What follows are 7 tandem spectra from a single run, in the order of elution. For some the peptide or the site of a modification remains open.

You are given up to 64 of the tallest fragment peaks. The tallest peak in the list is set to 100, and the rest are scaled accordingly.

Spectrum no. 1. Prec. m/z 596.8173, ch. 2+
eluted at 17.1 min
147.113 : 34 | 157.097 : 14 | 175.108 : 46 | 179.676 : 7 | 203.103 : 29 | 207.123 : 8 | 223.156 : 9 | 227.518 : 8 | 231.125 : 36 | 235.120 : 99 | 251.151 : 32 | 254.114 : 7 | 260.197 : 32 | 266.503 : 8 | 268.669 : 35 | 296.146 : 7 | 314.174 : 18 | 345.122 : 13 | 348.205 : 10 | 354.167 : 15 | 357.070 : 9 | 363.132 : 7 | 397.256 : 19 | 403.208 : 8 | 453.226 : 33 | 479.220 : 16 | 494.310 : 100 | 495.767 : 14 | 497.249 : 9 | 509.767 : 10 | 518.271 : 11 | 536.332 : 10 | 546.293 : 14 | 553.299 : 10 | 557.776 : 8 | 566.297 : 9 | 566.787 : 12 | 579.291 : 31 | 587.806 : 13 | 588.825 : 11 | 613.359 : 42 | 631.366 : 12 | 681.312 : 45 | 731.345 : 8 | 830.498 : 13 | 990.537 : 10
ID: TTC(+57.02)AKHPHIK
Estimated confidence: 0.99
Formula: C51H85N17O14S
Bonds covered: 8 of 9
Measured neutral mass: 1191.620 Da
Peak assignments:
  147.113 y1
  260.197 y2
  397.256 y3
  494.310 y4
  631.366 y5
  830.498 y7
  990.537 y8
  495.767 y8^2
  546.293 y9^2
  203.103 b2
  363.132 b3
  345.122 b3-H2O
  681.312 b6-H2O
  175.108 a2
  587.806 p-H2O^2
  207.123 internal-HP-CO
  223.156 internal-HI-CO
  235.120 internal-HP
  251.151 internal-HI
  348.205 internal-PHI

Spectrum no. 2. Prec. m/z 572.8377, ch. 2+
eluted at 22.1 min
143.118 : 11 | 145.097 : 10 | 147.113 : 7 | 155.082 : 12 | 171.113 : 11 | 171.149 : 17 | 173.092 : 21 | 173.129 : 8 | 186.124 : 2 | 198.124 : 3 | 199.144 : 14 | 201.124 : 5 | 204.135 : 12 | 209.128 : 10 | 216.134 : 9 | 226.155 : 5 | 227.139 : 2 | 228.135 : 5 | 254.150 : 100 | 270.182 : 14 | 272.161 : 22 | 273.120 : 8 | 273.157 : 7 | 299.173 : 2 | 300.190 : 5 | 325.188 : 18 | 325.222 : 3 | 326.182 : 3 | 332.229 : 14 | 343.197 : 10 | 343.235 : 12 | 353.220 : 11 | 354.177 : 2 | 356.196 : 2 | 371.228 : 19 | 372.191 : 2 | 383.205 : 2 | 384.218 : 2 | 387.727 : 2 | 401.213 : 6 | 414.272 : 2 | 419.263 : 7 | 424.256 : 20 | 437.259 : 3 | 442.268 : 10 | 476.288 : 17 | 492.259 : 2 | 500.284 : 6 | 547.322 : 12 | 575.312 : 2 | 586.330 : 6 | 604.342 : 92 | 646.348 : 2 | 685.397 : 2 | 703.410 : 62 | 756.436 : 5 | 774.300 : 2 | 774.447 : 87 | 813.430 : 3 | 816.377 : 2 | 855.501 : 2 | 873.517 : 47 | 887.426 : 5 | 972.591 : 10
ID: ATVVAVGAGSKGK
Estimated confidence: 0.99
Formula: C49H89N15O16
Bonds covered: 11 of 12
Measured neutral mass: 1143.661 Da
Peak assignments:
  147.113 y1
  204.135 y2
  332.229 y3
  419.263 y4
  476.288 y5
  547.322 y6
  604.342 y7
  703.410 y8
  774.447 y9
  387.727 y9^2
  873.517 y10
  437.259 y10^2
  972.591 y11
  173.092 b2
  272.161 b3
  371.228 b4
  442.268 b5
  186.124 y2-H2O
  586.330 y7-H2O
  685.397 y8-H2O
  756.436 y9-H2O
  855.501 y10-H2O
  155.082 b2-H2O
  254.150 b3-H2O
  353.220 b4-H2O
  424.256 b5-H2O
  145.097 a2
  343.235 a4
  414.272 a5
  143.118 internal-VA-CO
  171.113 internal-VA
  171.149 internal-VV-CO
  173.129 internal-TV-CO
  198.124 internal-SK-H2O
  199.144 internal-VV
  201.124 internal-TV
  216.134 internal-SK
  228.135 internal-AVG
  270.182 internal-VVA
  273.120 internal-GAGS
  273.157 internal-GSK
  299.173 internal-AVGA
  300.190 internal-TVV

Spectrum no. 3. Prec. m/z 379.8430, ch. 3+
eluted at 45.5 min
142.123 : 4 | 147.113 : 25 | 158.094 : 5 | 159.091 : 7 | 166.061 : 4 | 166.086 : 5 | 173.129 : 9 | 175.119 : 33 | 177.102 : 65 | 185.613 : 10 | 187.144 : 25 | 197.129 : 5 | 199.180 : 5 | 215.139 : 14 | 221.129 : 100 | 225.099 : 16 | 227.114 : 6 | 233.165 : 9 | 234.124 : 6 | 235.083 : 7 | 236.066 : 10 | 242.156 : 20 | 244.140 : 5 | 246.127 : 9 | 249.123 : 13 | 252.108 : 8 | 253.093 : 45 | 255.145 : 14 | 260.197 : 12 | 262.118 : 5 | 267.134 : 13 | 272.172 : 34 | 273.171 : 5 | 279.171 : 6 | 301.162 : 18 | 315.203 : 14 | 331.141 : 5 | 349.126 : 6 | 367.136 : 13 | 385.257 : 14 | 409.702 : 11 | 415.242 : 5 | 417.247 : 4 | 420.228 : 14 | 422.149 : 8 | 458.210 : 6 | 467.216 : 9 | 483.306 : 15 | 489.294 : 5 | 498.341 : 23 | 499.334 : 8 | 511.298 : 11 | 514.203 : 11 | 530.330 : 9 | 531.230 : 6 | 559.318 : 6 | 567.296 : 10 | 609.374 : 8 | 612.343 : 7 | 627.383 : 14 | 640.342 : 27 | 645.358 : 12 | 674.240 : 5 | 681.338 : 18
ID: GFDHNFC(+57.02)LK
Estimated confidence: 0.99
Formula: C51H72N14O14S
Bonds covered: 7 of 8
Measured neutral mass: 1136.507 Da
Peak assignments:
  147.113 y1
  260.197 y2
  420.228 y3
  567.296 y4
  681.338 y5
  409.702 y6^2
  467.216 y7^2
  458.210 y7-H2O^2
  177.102 a2

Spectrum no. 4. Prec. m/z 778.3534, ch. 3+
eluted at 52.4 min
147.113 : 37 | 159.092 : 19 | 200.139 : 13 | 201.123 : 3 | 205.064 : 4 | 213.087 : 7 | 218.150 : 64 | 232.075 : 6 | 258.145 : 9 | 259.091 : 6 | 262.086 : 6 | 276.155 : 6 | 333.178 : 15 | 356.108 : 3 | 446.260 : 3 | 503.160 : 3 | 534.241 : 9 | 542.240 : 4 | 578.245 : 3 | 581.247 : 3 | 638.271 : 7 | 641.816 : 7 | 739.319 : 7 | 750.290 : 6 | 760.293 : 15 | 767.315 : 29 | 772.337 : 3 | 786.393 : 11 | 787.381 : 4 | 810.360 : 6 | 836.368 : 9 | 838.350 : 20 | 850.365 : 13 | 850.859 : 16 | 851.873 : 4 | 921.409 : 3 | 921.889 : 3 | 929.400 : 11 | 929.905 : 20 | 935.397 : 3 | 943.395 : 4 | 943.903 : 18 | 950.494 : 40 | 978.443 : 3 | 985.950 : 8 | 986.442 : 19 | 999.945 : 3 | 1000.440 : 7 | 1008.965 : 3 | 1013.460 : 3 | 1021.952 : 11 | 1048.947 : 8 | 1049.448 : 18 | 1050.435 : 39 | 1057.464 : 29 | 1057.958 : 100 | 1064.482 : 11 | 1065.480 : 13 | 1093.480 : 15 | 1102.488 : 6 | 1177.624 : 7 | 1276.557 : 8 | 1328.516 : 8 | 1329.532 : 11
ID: RYTC(+57.02)GEAPDYDRSQWLDAK with an M+2 precursor
Estimated confidence: 0.70
Could also be: RYTC(+57.02)GEAPDYDRSQ(+0.98)WLDAK with an M+1 precursor (0.30)
Measured neutral mass: 2332.038 Da (M+2 peak)
Peak assignments for the first candidate:
  147.113 y1
  218.150 y2
  333.178 y3
  446.260 y4
  581.247 b4
  638.271 b5
  767.315 b6
  838.350 b7
  935.397 b8
  1050.435 b9
  1328.516 b11
  850.365 b14^2
  943.395 b15^2
  999.945 b16^2
  1057.464 b17^2
  200.139 y2-H2O
  201.123 y2-NH3
  750.290 b6-NH3
  1048.947 b17-NH3^2
  739.319 a6
  810.360 a7
  159.092 imm(W)
  943.903 b15^2 13C
  1000.440 b16^2 13C
  1049.448 b17-NH3^2 13C
  1057.958 b17^2 13C

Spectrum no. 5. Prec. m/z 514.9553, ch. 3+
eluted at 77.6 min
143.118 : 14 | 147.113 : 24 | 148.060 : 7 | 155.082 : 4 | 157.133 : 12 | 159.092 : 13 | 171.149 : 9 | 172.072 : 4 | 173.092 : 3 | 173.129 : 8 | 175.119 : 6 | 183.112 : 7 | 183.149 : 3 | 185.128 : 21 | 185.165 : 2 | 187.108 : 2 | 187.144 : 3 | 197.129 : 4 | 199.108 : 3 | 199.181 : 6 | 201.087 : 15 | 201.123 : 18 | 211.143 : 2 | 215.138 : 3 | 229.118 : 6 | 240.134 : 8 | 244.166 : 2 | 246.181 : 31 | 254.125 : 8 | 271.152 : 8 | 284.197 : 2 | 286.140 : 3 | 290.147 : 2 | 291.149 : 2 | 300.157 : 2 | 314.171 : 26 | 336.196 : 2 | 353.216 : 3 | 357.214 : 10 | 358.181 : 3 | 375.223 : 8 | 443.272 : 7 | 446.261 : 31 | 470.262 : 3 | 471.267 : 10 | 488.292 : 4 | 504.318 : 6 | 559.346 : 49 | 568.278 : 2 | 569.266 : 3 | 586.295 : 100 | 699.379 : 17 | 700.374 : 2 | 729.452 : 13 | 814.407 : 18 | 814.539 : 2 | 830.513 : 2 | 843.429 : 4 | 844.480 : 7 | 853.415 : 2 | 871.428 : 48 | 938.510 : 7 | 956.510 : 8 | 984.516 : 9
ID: NRSLDLDGIIAEVK
Estimated confidence: 0.99
Formula: C66H115N19O23
Bonds covered: 12 of 13
Measured neutral mass: 1541.844 Da
Peak assignments:
  147.113 y1
  246.181 y2
  375.223 y3
  446.261 y4
  559.346 y5
  729.452 y7
  844.480 y8
  271.152 b2
  358.181 b3
  471.267 b4
  586.295 b5
  699.379 b6
  814.407 b7
  871.428 b8
  984.516 b9
  357.214 y3-H2O
  254.125 b2-NH3
  569.266 b5-NH3
  853.415 b8-H2O
  443.272 a4
  843.429 a8
  956.510 a9
  157.133 internal-IA-CO
  173.092 internal-AE-CO
  173.129 internal-SL-CO
  183.112 internal-SL-H2O
  185.128 internal-IA
  201.087 internal-AE
  201.123 internal-SL
  229.118 internal-LD
  284.197 internal-GII
  286.140 internal-LDG
  300.157 internal-AEV
  314.171 internal-IAE

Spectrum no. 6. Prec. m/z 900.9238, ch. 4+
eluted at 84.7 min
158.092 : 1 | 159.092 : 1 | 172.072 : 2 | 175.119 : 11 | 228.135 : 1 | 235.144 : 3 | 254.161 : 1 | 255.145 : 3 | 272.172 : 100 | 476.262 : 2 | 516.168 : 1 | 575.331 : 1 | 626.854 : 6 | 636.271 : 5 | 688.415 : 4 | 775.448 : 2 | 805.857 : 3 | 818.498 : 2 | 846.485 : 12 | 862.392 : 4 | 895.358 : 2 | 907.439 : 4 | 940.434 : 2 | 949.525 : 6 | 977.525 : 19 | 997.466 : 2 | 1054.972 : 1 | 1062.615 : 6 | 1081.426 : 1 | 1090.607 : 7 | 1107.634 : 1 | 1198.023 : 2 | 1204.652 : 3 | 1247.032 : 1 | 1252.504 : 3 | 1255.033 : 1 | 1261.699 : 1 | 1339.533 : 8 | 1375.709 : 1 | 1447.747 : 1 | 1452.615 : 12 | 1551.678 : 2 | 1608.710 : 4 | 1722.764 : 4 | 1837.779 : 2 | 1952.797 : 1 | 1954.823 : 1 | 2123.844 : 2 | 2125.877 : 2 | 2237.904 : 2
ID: YVGRVLSAMINGNDDNGVISGNWSGDYSGGRDPR with an M+2 precursor
Estimated confidence: 0.98
Formula: C151H232N48O53S
Bonds covered: 17 of 33
Measured neutral mass: 3599.666 Da (M+2 peak)
Peak assignments:
  175.119 y1
  272.172 y2
  907.439 y8
  805.857 y15^2
  862.392 y16^2
  940.434 y18^2
  997.466 y19^2
  1054.972 y20^2
  1198.023 y23^2
  1255.033 y24^2
  476.262 b4
  575.331 b5
  688.415 b6
  775.448 b7
  846.485 b8
  977.525 b9
  1090.607 b10
  1204.652 b11
  1375.709 b13
  158.092 y1-NH3
  254.161 y2-H2O
  255.145 y2-NH3
  235.144 a2
  949.525 a9
  1062.615 a10
  172.072 internal-NG
  228.135 internal-IN
  159.092 imm(W)

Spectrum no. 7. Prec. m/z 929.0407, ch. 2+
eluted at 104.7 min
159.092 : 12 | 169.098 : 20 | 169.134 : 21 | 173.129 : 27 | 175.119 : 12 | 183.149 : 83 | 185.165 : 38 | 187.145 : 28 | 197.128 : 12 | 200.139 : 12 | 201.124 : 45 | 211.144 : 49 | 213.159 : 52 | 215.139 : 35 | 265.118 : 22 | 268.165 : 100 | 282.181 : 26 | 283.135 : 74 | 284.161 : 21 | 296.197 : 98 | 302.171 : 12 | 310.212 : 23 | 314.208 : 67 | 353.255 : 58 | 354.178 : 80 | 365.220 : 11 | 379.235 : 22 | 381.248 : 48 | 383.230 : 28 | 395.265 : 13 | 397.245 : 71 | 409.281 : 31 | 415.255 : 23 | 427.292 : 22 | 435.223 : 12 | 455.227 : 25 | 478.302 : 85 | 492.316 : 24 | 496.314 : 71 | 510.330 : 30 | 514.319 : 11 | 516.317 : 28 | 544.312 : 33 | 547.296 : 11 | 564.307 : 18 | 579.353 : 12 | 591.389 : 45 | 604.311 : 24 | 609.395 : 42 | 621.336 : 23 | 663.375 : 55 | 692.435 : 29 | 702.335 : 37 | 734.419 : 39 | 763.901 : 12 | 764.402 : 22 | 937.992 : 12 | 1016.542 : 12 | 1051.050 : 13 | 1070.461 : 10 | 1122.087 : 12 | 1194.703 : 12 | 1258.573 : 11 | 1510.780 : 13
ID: VLTISILTPANAPIGLYT
Estimated confidence: 0.90
Formula: C87H145N19O25
Bonds covered: 7 of 17
Measured neutral mass: 1856.067 Da
Peak assignments:
  663.375 y6
  734.419 y7
  1016.542 y10
  213.159 b2
  314.208 b3
  427.292 b4
  514.319 b5
  1194.703 b12
  265.118 y2-H2O
  435.223 y4-H2O
  296.197 b3-H2O
  409.281 b4-H2O
  496.314 b5-H2O
  609.395 b6-H2O
  185.165 a2
  268.165 internal-PIG
  282.181 internal-API
  284.161 internal-TIS-H2O
  302.171 internal-TIS
  354.178 internal-PANA
  381.248 internal-PIGL
  383.230 internal-LTPA
  415.255 internal-LTIS
  544.312 internal-PIGLY

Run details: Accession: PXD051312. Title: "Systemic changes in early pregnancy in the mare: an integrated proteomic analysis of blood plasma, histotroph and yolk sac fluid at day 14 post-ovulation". Origin (species): Equus caballus. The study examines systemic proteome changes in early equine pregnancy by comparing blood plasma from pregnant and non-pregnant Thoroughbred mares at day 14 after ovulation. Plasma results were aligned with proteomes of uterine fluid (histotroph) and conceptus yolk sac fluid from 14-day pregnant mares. Protease for the digest: trypsin. Ions fragmented via HCD.